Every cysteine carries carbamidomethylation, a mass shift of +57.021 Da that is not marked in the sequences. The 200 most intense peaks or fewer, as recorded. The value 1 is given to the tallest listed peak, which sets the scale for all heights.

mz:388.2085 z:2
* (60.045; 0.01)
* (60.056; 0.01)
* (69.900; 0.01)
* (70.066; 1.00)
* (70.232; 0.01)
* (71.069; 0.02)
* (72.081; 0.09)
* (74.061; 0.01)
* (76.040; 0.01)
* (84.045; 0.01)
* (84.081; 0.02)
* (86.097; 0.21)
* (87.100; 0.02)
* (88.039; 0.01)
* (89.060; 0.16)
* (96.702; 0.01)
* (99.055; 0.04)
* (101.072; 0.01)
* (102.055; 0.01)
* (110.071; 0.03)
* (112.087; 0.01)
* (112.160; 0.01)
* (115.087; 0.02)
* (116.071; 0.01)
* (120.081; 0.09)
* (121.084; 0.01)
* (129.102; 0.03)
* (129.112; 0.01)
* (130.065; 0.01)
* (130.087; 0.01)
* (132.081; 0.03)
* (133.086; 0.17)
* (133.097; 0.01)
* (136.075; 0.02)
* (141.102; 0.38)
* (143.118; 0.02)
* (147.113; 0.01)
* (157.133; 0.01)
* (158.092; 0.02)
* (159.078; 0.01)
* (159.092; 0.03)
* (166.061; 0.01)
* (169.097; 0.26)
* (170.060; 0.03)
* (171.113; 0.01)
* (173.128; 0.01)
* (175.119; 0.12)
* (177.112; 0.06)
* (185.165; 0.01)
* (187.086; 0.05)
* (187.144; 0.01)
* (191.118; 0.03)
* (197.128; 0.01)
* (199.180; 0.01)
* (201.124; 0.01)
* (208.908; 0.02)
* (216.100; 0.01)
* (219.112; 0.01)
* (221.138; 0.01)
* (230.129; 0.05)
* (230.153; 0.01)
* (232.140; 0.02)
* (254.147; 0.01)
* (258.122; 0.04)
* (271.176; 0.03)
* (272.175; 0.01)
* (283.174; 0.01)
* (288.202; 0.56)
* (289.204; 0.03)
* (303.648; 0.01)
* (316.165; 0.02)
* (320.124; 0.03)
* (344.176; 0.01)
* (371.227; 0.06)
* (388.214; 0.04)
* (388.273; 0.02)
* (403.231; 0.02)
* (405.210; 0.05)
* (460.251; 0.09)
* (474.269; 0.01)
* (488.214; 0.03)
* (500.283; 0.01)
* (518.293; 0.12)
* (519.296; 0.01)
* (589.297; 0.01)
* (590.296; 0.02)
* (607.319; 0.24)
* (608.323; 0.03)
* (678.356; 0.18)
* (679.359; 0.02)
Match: PAFGDLR
Probability: 99%
Monoisotopic mass: 774.4024 Da
Intensity explained: 71%
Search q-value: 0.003
Protein: Uncharacterized protein (RAM_06590, A0A9R0U6S1)
Species: Amycolatopsis mediterranei
Precursor neutral mass: 774.402 Da
What each peak is:
70.066	imm P
71.069	imm P 13C
86.097	imm L/I
87.100	imm L/I 13C
88.039	imm D
112.087	imm R-NH3
120.081	imm F
121.084	imm F 13C
129.112	imm R
141.102	a2
158.092	y1-NH3
169.097	b2
175.119	y1
191.118	internal AF-CO
219.112	internal AF
271.176	y2-NH3
288.202	y2
289.204	y2 13C
316.165	b3
320.124	internal FGD
403.231	y3
460.251	y4
488.214	b5
590.296	y5-NH3
607.319	y5
608.323	y5 13C
678.356	y6
679.359	y6 13C

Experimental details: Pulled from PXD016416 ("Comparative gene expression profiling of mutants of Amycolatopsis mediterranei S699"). Material from Amycolatopsis mediterranei S699 was analysed. Experimental condition: material: cells. Proteolytic enzyme: trypsin. Measured on Q Exactive.